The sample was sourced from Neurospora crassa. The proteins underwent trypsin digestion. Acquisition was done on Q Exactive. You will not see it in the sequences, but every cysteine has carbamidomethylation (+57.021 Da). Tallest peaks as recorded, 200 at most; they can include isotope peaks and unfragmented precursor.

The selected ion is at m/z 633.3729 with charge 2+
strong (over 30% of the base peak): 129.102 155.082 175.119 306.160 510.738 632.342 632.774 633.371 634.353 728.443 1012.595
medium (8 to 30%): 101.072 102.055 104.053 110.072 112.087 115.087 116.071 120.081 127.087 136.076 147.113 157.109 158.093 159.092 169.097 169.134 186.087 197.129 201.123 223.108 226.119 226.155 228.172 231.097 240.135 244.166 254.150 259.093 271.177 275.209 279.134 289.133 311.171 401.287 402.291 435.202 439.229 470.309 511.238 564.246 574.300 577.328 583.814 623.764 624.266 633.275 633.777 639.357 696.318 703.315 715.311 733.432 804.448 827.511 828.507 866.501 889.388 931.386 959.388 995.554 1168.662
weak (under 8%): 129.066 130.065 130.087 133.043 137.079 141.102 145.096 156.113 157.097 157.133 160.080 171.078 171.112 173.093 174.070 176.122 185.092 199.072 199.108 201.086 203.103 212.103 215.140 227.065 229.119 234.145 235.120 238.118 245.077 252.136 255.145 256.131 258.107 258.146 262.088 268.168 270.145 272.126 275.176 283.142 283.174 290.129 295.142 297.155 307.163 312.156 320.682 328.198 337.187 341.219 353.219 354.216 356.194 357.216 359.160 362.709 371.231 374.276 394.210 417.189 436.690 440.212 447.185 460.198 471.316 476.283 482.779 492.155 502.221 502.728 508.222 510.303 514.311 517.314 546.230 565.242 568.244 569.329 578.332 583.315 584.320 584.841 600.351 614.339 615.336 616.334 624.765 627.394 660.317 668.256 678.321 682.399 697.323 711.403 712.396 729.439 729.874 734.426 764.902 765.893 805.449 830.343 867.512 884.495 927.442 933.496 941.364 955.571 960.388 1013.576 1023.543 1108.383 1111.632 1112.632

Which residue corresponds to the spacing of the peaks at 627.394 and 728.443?
The residue mass of threonine (T) is 101.048, which matches the gap of 101.049.

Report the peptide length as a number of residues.
Residues: 12.

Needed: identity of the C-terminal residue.
Residue: lysine (K).

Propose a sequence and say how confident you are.
PGVGQVTLNRPK
Posterior probability: 0.99
Runners-up: none

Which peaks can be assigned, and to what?
129.102 y1-H2O; 155.082 b2; 633.371 p^2; 728.443 y6; 1012.595 y9; 827.511 y7; 112.087 imm. R-NH3; 101.072 imm. Q; 147.113 y1; 311.171 b4; 254.150 b3; 828.507 y7 M+1; 439.229 b5; 244.166 y2; 127.087 a2; 226.155 a3; 130.087 y1-NH3; 627.394 y5; 514.311 y4; 584.841 y11^2; 734.426 b8-H2O; 955.571 y8

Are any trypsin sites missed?
No missed sites.